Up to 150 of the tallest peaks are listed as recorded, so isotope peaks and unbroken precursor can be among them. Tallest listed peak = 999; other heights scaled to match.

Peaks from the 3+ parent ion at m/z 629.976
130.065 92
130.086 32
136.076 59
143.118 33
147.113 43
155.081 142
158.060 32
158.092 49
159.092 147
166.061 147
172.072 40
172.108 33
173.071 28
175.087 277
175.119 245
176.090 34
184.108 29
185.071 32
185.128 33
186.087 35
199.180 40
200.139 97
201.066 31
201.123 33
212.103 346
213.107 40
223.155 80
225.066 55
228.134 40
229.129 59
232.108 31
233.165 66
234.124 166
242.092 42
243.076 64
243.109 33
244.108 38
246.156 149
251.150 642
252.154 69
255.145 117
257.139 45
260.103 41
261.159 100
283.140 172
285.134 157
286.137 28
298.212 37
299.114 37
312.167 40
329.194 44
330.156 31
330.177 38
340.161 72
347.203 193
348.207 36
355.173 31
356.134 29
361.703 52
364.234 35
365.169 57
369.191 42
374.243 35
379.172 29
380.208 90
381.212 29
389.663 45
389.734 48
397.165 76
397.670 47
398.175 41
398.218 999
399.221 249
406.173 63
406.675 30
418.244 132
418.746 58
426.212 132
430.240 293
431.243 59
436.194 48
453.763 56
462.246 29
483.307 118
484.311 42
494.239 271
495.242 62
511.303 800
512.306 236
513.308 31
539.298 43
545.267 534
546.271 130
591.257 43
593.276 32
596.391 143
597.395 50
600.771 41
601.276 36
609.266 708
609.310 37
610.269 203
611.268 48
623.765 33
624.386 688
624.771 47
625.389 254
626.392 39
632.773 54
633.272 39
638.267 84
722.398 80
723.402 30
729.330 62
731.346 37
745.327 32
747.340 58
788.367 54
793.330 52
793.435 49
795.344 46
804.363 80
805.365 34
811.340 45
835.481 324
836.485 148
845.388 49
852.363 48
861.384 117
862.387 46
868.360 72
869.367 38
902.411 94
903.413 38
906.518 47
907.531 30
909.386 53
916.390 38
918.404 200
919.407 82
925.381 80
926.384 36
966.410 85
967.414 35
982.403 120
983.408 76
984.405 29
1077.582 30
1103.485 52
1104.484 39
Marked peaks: y1 175.119, y2 246.156, y3 347.203, y4 494.239, y5 609.266, y6 811.340, y6++ 406.173, y7 868.360, y8 925.381, y9 982.403, y13++ 632.773, b2 251.150, b3 398.218, b4 511.303, b5 624.386, b7++ 389.734, b8 835.481, b8++ 418.244, b9 906.518, b9++ 453.763, b12 1077.582, b12++ 539.298, y1-NH3 158.092, y2-NH3 229.129, y3-H2O 329.194, y3-NH3 330.177, y4-CH4SO 430.240, y5-CH4SO 545.267, y5-H2O 591.257, y6-CH4SO 747.340, y6-H2O 793.330, y6-H2O++ 397.165, y7-CH4SO 804.363, y8-CH4SO 861.384, y9-CH4SO 918.404, y12-CH4SO 1103.485, y13-CH4SO++ 600.771, y13-H2O++ 623.765, b3-H2O 380.208, a2 223.155, a4 483.307, a5 596.391, internal PG 155.081, internal GGG 172.072, internal GGA 186.087, internal PGG 212.103, internal GW(ox)-CO 232.108, internal FI-CO 233.165, internal GGAG 243.109, internal HF-CO 257.139, internal GW(ox) 260.103, internal FI 261.159, internal PGGA 283.140, internal HF 285.134, internal PGGAG 340.161, internal FII 374.243, immonium W 159.092, internal PGG iso1 213.107, b2 iso1 252.154, internal HF iso1 286.137, y3 iso1 348.207, b3-H2O iso1 381.212, y6-H2O++ iso1 397.670, y6-H2O++ iso2 398.175, b3 iso1 399.221, y6++ iso1 406.675, b8++ iso1 418.746, y4-CH4SO iso1 431.243, a4 iso1 484.311, y4 iso1 495.242, b4 iso1 512.306, b4 iso2 513.308, y5-CH4SO iso1 546.271, a5 iso1 597.395, y13-CH4SO++ iso1 601.276, y5 iso1 610.269, y5 iso2 611.268, b5 iso1 625.389, b5 iso2 626.392, y13++ iso1 633.272, y7-CH4SO iso1 805.365, b8 iso1 836.485, y8-CH4SO iso1 862.387, y7 iso1 869.367, y9-CH4SO iso1 919.407, y8 iso1 926.384, y9 iso1 983.408, y9 iso2 984.405, y12-CH4SO iso1 1104.484
Possible identities:
* IHFIIPGGAGGGW(ox)DM(ox)TAR (prob. 90%)
Mods: oxidation on W13 and oxidation on M15
Molecular formula: C84H126N24O24S
Protein's organism: Aliivibrio salmonicida
Measured neutral mass: 1886.906 Da
Order taken from the database: I1-H2, P6-G7

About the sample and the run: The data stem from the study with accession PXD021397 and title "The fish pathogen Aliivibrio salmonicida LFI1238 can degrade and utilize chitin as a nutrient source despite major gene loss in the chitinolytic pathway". Sample: Aliivibrio salmonicida LFI1238. Conditions of this sample: strain: LFI1238; medium: minimal medium with 1% beta-chitin as sole carbon source; time: mid-exponential phase. Protease for the digest: trypsin. Recorded with HCD fragmentation (instrument: Q Exactive).